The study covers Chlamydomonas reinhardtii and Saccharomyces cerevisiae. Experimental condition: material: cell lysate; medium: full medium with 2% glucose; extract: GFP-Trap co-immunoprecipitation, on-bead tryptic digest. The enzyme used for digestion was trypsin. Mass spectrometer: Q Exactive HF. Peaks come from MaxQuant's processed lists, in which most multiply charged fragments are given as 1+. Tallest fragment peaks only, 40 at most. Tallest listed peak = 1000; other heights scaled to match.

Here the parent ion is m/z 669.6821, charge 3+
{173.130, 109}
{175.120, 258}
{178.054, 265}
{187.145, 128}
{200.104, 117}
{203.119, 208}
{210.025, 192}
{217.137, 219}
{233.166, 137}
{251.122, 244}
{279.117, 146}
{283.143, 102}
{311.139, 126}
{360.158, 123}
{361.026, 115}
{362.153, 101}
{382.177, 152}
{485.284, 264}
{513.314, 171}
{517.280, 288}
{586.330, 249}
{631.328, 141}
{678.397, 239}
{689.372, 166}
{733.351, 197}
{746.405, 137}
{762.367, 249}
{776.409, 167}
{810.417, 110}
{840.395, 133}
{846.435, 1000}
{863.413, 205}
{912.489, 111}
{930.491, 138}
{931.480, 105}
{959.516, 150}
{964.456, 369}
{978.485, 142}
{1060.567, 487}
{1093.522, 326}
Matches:
1. LKEFIDPSITTMNPAMAK (probable)
PTMs: none
Chemical formula: C89H147N21O27S2
Monoisotopic mass: 2006.0217 Da
Error: +1.4 ppm
Cleavages seen: 7 of 17
From protein: Lysophosphatidic acid:oleoyl-CoA acyltransferase 1 (LOA1, Q06508)
Ions assigned:
y5+ 517.280
y6+ 631.328
b6+ 746.405
y7+ 762.367
y8+ 863.413
b8-H2O+ 912.489
b8+ 930.491
y9+ 964.456